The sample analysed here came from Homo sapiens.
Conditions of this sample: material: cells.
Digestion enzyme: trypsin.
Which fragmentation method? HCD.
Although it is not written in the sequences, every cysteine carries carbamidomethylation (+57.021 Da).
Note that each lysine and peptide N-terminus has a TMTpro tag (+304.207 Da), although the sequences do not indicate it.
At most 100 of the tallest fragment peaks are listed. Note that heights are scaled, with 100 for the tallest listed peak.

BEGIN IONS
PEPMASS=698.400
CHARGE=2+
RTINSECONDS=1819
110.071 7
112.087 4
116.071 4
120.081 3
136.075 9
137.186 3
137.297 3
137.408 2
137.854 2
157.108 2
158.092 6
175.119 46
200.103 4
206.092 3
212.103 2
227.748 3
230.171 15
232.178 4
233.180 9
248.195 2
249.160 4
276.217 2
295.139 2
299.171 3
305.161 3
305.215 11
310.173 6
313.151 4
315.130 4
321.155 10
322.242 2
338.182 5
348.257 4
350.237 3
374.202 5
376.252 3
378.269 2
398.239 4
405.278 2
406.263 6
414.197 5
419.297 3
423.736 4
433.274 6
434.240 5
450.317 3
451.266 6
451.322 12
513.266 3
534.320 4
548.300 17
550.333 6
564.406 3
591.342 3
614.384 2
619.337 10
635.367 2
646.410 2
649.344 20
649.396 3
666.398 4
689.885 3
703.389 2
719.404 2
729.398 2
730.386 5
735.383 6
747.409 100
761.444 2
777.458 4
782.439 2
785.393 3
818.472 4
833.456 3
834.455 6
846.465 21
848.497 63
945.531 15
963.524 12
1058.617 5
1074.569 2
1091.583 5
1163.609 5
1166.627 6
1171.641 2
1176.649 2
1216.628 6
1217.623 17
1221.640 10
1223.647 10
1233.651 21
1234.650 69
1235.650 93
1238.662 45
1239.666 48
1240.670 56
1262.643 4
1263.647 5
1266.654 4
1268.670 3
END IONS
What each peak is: 175.119 = y1 | 338.182 = y2 | 451.266 = y3 | 550.333 = y4 | 649.396 = y5 | 777.458 = y6 | 848.497 = y7 | 963.524 = y8 | 433.274 = b1 | 548.300 = b2 | 619.337 = b3 | 846.465 = b5 | 945.531 = b6 | 1058.617 = b7 | 157.108 = y1-H2O | 158.092 = y1-NH3 | 321.155 = y2-NH3 | 434.240 = y3-NH3 | 405.278 = a1 | 591.342 = a3 | 818.472 = a5 | 689.885 = parent-NH3²⁺ | 299.171 = internal AQV | 315.130 = internal DAQ | 398.239 = internal AQVV | 414.197 = internal DAQV | 112.087 = imm(R-NH3) | 136.075 = imm(Y) | 305.215 = tag ion
Sequences that fit:
- QDAQVVLYR | high
Modified residues: only the fixed ones | Source protein: DNA-dependent protein kinase catalytic subunit (PRKDC, P78527) | Position in protein: 2765-2773 | Organism: Homo sapiens | Residues the ladder does not order: none